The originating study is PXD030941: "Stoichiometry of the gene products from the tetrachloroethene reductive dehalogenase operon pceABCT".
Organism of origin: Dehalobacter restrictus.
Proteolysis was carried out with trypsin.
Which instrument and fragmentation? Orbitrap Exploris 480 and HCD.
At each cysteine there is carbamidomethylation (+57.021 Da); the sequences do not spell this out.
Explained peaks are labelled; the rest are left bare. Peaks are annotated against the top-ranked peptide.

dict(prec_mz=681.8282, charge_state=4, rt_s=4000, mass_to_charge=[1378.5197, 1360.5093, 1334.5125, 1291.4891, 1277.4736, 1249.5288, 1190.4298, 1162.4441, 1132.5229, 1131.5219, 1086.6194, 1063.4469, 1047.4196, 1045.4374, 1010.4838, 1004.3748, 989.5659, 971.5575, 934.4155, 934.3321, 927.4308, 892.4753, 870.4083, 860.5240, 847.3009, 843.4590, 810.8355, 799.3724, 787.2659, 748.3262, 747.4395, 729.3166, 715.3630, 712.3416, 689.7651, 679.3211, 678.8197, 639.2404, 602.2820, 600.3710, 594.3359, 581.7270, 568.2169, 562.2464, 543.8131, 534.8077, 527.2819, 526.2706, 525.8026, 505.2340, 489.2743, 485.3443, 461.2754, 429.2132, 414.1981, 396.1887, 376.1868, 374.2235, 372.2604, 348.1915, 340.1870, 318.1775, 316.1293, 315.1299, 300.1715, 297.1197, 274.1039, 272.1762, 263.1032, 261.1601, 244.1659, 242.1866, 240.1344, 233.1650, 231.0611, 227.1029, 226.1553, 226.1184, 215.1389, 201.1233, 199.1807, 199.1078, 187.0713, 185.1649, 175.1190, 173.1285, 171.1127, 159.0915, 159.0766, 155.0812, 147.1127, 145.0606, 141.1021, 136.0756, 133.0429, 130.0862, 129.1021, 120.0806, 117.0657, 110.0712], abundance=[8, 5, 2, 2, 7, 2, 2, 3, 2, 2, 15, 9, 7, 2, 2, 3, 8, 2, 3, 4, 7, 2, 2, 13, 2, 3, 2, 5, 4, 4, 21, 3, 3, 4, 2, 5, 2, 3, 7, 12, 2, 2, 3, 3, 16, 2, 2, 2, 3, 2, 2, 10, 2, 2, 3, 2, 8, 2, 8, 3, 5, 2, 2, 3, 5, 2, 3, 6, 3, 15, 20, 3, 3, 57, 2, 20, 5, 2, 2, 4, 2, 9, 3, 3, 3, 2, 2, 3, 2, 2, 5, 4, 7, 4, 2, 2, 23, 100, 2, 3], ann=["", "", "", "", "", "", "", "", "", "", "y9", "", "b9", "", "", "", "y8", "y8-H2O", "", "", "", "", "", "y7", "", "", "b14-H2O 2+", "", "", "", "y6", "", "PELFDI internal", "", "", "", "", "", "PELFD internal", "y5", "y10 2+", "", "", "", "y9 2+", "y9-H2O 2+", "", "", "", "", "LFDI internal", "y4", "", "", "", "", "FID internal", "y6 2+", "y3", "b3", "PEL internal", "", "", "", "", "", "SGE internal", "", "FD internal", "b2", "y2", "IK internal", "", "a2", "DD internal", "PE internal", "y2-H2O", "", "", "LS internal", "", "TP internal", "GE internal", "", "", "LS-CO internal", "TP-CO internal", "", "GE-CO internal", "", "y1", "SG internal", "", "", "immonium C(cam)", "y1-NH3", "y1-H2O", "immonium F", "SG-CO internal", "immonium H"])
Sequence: FLSGECDTHFIDDTPELFDIKPK
Confidence in the match: 99%
Next best: n/a
Elemental formula: C123H182N28O40S; Precursor mass error: +1.8 ppm; Share of listed intensity explained: 71%; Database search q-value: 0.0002; Organism: Dehalobacter restrictus; Measured neutral mass: 2723.284 Da; Order taken from the database: F1-L2, G4-H9, F10-D13
Probable co-eluting peptide: EANVIGTPGAGFGASGEGFFR (3+, m/z 681.00): 175.12 (y1); 315.13 (b3); 414.20 (b4); 527.28 (b5); 712.34 (y6); 799.37 (y7); 870.41 (y8); 927.43 (y9); 1131.52 (y11)